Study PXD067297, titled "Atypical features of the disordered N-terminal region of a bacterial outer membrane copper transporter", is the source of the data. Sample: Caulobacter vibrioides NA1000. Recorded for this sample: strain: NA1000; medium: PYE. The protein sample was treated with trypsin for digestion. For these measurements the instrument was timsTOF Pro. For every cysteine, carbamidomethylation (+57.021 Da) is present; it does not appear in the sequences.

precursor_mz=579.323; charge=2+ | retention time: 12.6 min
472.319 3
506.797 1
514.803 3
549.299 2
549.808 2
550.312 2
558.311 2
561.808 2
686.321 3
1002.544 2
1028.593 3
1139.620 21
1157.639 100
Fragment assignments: 1157.639 [precursor] | 686.321 [b5] | 1028.593 [y8] | 514.803 [y8^2+] | 472.319 [y4]
Rank 1: ERREDLIAR - 0.90
Chemical formula: C47H84N18O16; Bond coverage: 2 of 8; Protein match: N-acyl-L-amino acid amidohydrolase (CCNA_02540, A0A0H3C9C6); Protein positions: 303-311; Organism: Caulobacter vibrioides